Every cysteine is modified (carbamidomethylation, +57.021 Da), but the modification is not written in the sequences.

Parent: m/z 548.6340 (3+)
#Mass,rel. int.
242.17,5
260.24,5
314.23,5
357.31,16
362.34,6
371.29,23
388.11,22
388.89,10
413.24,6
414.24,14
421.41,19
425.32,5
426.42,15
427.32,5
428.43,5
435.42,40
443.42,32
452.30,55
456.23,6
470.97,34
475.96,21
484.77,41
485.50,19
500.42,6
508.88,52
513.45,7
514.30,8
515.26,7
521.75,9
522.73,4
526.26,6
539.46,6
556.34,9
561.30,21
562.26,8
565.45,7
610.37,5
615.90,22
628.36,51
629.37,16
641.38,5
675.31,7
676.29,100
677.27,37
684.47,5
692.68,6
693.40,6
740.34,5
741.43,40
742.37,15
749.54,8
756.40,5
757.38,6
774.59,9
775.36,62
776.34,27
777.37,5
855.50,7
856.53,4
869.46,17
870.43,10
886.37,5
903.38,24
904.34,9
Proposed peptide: GKDITIIQVDN[+0.9840]GELK
Confidence: very likely
Modified residues: deamidation on N11; Calculated monoisotopic mass: 1642.8778 Da; Precursor mass error: +1.5 ppm; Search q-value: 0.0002; Observed mass: 1642.880 Da; Residues the ladder does not order: G1-I4, N11-E13
Fragment ions: 260.24 y2, 561.30 y5, 676.29 y6, 775.36 y7, 388.11 y7++, 903.38 y8, 452.30 y8++, 508.88 y9++, 565.45 y10++, 615.90 y11++, 414.24 b4, 741.43 b7, 869.46 b8, 435.42 b8++, 484.77 b9++, 749.54 b14++, 242.17 y2-H2O, 757.38 y7-H2O, 886.37 y8-NH3, 556.34 y10-H2O++, 610.37 b6-H2O, 426.42 b8-H2O++, 475.96 b9-H2O++, 371.29 b7++ or y3-H2O, 628.36 b6 or b12++, 562.26 y5 M+1, 677.27 y6 M+1, 742.37 b7 M+1, 776.34 y7 M+1, 870.43 b8 M+1, 904.34 y8 M+1

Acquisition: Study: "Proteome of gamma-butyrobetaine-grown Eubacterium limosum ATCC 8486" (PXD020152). The sample originates from Eubacterium limosum. The sample: strain: ATCC 8486; genome: CP019962.1; material: cells; treatment: gamma-butyrobetaine as growth substrate; dose: 50 mM; medium: defined anaerobic low salt medium. The peptides result from digestion with trypsin. Instrument used: Orbitrap Fusion. MS2 resolution: low (0.5 m/z tolerance).